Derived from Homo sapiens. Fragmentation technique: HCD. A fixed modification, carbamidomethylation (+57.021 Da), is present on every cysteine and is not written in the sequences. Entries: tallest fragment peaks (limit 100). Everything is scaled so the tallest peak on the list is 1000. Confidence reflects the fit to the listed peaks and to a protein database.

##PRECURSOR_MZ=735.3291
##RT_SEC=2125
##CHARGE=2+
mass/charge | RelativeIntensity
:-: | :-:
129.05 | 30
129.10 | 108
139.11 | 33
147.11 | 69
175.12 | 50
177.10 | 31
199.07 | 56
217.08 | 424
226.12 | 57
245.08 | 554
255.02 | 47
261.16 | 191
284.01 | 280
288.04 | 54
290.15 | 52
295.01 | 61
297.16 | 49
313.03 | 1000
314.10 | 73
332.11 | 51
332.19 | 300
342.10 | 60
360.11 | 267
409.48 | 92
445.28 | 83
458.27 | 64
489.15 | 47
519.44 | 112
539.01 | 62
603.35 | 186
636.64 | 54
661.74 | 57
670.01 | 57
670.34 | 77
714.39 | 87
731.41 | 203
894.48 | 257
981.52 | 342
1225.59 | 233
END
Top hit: DEDESYQSALANK
Reliability: near certain, 99%
Lower-ranked matches: nothing close
Chemical formula: C60H92N16O27; Monoisotopic mass: 1468.6318 Da; Share of listed intensity explained: 57%; Neutral mass: 1468.644 Da; Residues the ladder does not order: D1-E2, S8-A9
Annotation:
y1+ 147.11
y2+ 261.16
y3+ 332.19
y4+ 445.28
y6+ 603.35
y7+ 731.41
y8+ 894.48
y9+ 981.52
y11+ 1225.59
b2+ 245.08
b3+ 360.11
b4+ 489.15
y1-H2O+ 129.10
b3-H2O+ 342.10
a2+ 217.08
a3+ 332.11